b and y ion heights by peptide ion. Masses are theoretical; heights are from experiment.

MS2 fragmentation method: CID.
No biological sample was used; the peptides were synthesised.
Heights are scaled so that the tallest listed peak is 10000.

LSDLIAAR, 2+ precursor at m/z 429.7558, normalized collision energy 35
(175.119, 1200) y1
(201.123, 3201) b2
(246.156, 1801) y2
(316.150, 4700) b3
(317.193, 8999) y3
(329.698, 200) y6++
(542.318, 4099) b5
(543.361, 4099) y5
(613.356, 1100) b6
(658.388, 10000) y6
(684.393, 400) b7
(745.420, 2400) y7

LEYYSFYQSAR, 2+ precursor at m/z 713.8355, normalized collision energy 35
(243.134, 1899) b2
(246.156, 300) y2
(333.188, 1700) y3
(406.197, 2400) b3
(461.247, 2000) y4
(569.261, 1500) b4
(592.772, 5000) y9++
(624.310, 4600) y5
(656.293, 800) b5
(657.293, 400) y10++
(771.378, 3999) y6
(803.361, 1400) b6
(858.410, 10000) y7
(966.424, 1000) b7
(1021.474, 5000) y8
(1094.483, 1500) b8
(1181.515, 500) b9
(1184.537, 6802) y9
(1252.552, 400) b10
(1313.580, 100) y10

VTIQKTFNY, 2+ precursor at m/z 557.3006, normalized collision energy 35
(182.081, 500) y1
(201.123, 1100) b2
(296.124, 2700) y2
(314.207, 100) b3
(442.266, 1100) b4
(443.193, 700) y3
(457.243, 10000) y7++
(466.764, 1000) b8++
(507.766, 800) y8++
(544.240, 500) y4
(570.361, 500) b5
(671.409, 600) b6
(672.335, 3301) y5
(800.394, 4099) y6
(818.477, 1400) b7
(913.478, 3999) y7
(932.520, 1400) b8
(1014.525, 500) y8

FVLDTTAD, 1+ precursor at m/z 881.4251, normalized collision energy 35
(360.228, 100) b3
(407.177, 300) y4
(475.255, 1200) b4
(522.204, 800) y5
(576.303, 2400) b5
(635.288, 2800) y6
(677.350, 4900) b6
(748.388, 10000) b7

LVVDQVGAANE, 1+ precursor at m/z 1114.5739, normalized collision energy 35
(427.255, 400) b4
(461.199, 200) y5
(555.314, 1600) b5
(560.267, 1801) y6
(654.382, 4700) b6
(688.326, 1000) y7
(711.404, 1000) b7
(782.441, 5298) b8
(803.353, 1100) y8
(853.478, 10000) b9
(902.421, 1400) y9
(967.521, 4800) b10

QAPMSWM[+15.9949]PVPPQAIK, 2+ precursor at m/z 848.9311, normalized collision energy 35
(331.234, 200) y3
(376.737, 700) y7++
(556.345, 300) y5
(591.821, 100) y10++
(635.337, 800) y11++
(653.398, 9600) y6
(700.857, 200) y12++
(701.308, 500) b6
(749.383, 10000) y13++
(752.466, 200) y7
(784.902, 600) y14++
(996.555, 1801) y9
(1044.464, 2700) b9
(1182.634, 600) y10
(1269.666, 500) y11
(1366.628, 200) b12
(1437.665, 100) b13
(1497.759, 500) y13
(1550.749, 300) b14

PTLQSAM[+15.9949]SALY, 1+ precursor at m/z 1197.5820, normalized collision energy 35
(440.250, 2700) b4
(527.282, 700) b5
(598.320, 800) b6
(600.270, 100) y5
(671.307, 200) y6
(745.355, 1200) b7
(758.339, 300) y7
(832.387, 900) b8
(886.398, 1000) y8
(903.424, 4500) b9
(999.482, 1500) y9
(1016.508, 10000) b10

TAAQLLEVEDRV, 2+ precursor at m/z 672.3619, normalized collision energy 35
(244.129, 200) b3
(274.187, 300) y2
(372.188, 400) b4
(389.214, 900) y3
(485.272, 1200) b5
(486.772, 200) y8++
(518.257, 2400) y4
(550.801, 400) y9++
(586.320, 1200) y10++
(598.356, 1600) b6
(613.822, 10000) b11++
(617.325, 2400) y5
(727.398, 1000) b7
(746.368, 3999) y6
(826.467, 1200) b8
(859.452, 3999) y7
(955.509, 600) b9
(972.536, 1899) y8
(1070.536, 200) b10
(1100.595, 500) y9
(1171.632, 500) y10

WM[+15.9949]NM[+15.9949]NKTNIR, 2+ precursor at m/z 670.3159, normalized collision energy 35
(316.198, 6001) y5++
(402.246, 2000) y3
(503.294, 10000) y4
(577.276, 2000) y9++
(631.389, 2000) y5
(1006.510, 6001) y8

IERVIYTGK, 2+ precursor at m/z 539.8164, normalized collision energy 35
(204.134, 3601) y2
(243.134, 600) b2
(305.182, 4299) y3
(306.197, 400) b5++
(387.729, 300) b6++
(399.235, 1899) b3
(418.753, 8599) y7++
(438.253, 200) b7++
(466.764, 400) b8++
(468.245, 6499) y4
(483.274, 1600) y8++
(498.303, 1801) b4
(581.329, 1600) y5
(611.388, 8198) b5
(680.398, 1899) y6
(774.451, 10000) b6
(836.499, 2600) y7
(875.499, 8198) b7
(932.520, 9102) b8
(965.541, 300) y8

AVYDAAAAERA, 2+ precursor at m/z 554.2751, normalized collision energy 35
(171.113, 200) b2
(246.156, 500) y2
(334.176, 100) b3
(375.199, 1300) y3
(446.236, 2000) y4
(449.203, 300) b4
(469.222, 1600) y9++
(509.751, 10000) b10++
(517.273, 2100) y5
(518.757, 700) y10++
(520.240, 1100) b5
(588.310, 1600) y6
(591.277, 1700) b6
(659.347, 400) y7
(662.314, 1600) b7
(733.352, 1000) b8
(774.374, 500) y8
(862.394, 700) b9
(937.437, 1200) y9

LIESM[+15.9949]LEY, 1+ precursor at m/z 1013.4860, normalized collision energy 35
(356.218, 300) b3
(424.208, 200) y3
(443.250, 600) b4
(571.243, 300) y4
(590.285, 2100) b5
(658.275, 1500) y5
(703.370, 3401) b6
(787.318, 1600) y6
(832.412, 10000) b7
(900.402, 100) y7

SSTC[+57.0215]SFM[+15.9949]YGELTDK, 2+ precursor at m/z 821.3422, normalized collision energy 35
(262.140, 1111) y2
(276.119, 123) b3
(363.187, 2964) y3
(413.203, 247) y7++
(436.150, 370) b4
(476.271, 3333) y4
(486.721, 494) y8++
(523.182, 494) b5
(560.255, 494) y9++
(603.771, 494) y10++
(605.314, 1852) y5
(662.336, 7036) y6
(670.250, 988) b6
(683.786, 5430) y11++
(734.310, 10000) y12++
(777.826, 3333) y13++
(825.399, 988) y7
(972.434, 4939) y8
(980.349, 1852) b8
(1037.370, 370) b9
(1119.503, 5063) y9
(1166.413, 2715) b10
(1206.535, 6543) y10
(1279.497, 1975) b11
(1366.565, 2469) y11
(1380.545, 1729) b12
(1467.613, 617) y12
(1495.572, 1235) b13